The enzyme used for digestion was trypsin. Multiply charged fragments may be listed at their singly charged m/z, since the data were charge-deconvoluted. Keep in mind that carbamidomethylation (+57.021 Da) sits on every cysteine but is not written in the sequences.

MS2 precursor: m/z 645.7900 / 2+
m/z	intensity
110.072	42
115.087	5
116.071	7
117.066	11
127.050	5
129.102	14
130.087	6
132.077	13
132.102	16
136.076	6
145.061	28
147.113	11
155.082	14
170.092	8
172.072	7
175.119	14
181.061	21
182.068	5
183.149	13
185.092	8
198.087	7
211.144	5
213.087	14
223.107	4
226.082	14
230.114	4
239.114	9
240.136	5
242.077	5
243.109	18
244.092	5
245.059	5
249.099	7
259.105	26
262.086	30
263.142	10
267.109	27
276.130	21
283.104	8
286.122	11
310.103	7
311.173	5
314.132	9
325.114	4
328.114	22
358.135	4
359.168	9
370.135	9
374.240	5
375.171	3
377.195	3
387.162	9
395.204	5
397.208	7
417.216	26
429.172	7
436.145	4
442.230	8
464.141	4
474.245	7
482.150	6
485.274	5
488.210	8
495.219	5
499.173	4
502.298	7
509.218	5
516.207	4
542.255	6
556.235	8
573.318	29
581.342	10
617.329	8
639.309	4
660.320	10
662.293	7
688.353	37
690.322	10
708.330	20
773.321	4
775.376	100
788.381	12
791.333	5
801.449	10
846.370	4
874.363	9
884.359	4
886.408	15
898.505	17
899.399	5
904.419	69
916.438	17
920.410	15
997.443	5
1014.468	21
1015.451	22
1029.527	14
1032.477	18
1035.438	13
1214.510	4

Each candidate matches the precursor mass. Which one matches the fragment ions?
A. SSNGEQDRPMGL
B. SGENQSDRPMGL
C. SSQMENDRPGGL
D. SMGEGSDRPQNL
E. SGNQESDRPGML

The answer is E. b and y ions matched to peaks: 5 for A, 8 for B, 1 for C, 1 for D and 12 for E.

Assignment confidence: 0.99
Matched peaks:
y1	132.102
y2	263.142
y4	417.216
y5	573.318
y7	775.376
y8	904.419
y9	1032.477
b2	145.061
b3	259.105
b4	387.162
b5	516.207
b8	874.363
y8-H2O	886.408
y9-H2O	1014.468
y9-NH3	1015.451
b2-H2O	127.050
b3-NH3	242.077
b4-NH3	370.135
b5-NH3	499.173
b8-NH3^2	429.172
a2	117.066
a4	359.168
a5	488.210
a8	846.370
int(PGM)	286.122